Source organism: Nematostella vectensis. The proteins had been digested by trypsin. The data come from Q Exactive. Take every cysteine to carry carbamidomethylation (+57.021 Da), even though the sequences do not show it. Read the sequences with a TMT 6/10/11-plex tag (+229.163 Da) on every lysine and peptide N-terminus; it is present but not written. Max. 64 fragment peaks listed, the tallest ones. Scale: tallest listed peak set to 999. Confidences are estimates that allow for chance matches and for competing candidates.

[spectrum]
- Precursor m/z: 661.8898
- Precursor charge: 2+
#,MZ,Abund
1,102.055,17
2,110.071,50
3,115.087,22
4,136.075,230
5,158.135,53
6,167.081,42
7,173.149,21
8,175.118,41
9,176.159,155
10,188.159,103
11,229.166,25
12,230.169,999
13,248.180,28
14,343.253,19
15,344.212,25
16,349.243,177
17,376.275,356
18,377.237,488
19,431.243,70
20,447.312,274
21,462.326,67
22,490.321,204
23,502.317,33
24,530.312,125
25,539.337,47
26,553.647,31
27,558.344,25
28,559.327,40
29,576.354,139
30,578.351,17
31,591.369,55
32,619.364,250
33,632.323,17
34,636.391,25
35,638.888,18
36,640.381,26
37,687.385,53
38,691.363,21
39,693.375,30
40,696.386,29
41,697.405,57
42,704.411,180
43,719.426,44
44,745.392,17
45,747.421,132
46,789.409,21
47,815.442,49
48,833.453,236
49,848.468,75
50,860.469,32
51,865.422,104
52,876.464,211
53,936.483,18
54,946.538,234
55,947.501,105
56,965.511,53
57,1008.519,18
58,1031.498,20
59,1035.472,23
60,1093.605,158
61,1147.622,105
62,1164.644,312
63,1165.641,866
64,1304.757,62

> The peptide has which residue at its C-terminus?
Lysine, written K.

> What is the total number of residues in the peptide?
Residues: 7.

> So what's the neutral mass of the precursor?
M = (m/z − 1.00728) × 2 = 1321.765 Da.

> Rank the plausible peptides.
#1 FIEQEAK, almost certain, 99%

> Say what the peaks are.
376.275 y1; 447.312 y2; 576.354 y3; 704.411 y4; 833.453 y5; 946.538 y6; 377.237 b1; 490.321 b2; 619.364 b3; 747.421 b4; 876.464 b5; 947.501 b6; 558.344 y3-H2O; 559.327 y3-NH3; 687.385 y4-NH3; 815.442 y5-H2O; 349.243 a1; 462.326 a2; 591.369 a3; 719.426 a4; 848.468 a5; 102.055 imm E; 230.169 cleaved tag

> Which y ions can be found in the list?
y1, y2, y3, y4, y5 and y6.

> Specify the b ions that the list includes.
b1, b2, b3, b4, b5 and b6.

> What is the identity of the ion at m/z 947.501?
m/z 947.501 represents b6, namely the first 6 residues (FIEQEA), charge 1+.